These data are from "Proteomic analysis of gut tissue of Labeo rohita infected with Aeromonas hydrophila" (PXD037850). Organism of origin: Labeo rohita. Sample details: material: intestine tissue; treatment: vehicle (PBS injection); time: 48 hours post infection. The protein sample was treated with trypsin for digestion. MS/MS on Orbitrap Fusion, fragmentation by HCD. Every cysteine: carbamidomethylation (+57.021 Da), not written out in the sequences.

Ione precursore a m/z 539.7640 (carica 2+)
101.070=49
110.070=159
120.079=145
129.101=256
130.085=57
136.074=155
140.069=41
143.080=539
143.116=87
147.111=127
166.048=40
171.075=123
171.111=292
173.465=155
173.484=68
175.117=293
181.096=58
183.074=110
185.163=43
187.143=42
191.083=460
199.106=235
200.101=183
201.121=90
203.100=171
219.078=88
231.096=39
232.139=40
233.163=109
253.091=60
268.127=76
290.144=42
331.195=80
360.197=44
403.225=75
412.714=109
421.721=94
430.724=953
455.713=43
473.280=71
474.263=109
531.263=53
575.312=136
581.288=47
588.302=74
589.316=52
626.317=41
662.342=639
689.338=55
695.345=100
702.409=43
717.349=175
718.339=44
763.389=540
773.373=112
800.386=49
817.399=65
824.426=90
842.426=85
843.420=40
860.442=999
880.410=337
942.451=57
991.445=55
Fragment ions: y1 = 175.117, y2 = 290.144, y3 = 403.225, y4 = 474.263, y5 = 575.312, y6 = 662.342, y7 = 763.389, y8 = 860.442, y8(2+) = 430.724, b2 = 219.078, y8-H2O = 842.426, y8-NH3 = 843.420, y8-H2O(2+) = 421.721, a2 = 191.083, internal-PT-CO = 171.111, internal-PT-H2O = 181.096, internal-PT = 199.106
Best candidate: SMPTSTAIDR (firm, 99%)
Mods: none | Bonds covered: 8 of 9 | Precursor neutral mass: 1077.513 Da | Residues whose order the peaks leave open: S1-M2